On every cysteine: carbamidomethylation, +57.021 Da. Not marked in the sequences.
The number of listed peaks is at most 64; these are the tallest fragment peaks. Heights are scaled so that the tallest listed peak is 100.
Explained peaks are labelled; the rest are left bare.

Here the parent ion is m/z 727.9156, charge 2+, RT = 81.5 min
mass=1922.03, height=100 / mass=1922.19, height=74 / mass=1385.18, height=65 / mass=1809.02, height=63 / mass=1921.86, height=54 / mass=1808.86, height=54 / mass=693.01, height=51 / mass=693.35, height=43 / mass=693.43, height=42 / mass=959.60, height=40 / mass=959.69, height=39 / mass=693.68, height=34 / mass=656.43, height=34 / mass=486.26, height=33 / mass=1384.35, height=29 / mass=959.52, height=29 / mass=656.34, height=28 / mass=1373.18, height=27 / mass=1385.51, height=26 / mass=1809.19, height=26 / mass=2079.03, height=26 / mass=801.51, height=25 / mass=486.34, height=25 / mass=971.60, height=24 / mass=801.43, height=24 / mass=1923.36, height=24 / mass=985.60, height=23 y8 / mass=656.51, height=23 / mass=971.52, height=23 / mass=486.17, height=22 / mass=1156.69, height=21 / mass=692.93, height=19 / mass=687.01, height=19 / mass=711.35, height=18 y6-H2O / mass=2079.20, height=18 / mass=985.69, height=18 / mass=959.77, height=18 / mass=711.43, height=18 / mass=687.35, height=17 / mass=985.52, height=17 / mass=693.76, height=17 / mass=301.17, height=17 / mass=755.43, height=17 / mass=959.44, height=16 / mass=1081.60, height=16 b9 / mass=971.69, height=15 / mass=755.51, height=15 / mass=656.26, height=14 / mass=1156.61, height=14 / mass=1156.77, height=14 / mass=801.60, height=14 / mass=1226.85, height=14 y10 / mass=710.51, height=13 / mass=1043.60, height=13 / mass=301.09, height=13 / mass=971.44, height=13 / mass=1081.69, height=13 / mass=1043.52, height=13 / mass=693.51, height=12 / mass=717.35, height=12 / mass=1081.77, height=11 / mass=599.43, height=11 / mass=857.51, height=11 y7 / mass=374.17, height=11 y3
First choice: IDQIQQELINLK (25%)
Precursor neutral mass: 1453.817 Da

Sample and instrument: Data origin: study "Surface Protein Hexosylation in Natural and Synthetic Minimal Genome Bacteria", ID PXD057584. The study's record names Mycoplasmoides genitalium G37 and Mycoplasma mycoides subsp. capri str. GM12. Sample conditions: strain: JCVI-Syn3A; material: membrane-enriched cell fraction; genotype: synthetic minimal genome; medium: SP4 medium with 3 mg/mL maltose; time: stationary phase; extract: trypsin/Lys-C digest, C18 cleanup. Digestion: trypsin. The instrument in this experiment was LTQ Orbitrap Velos Pro. Fragment masses are of low resolution, good to about 0.5 m/z.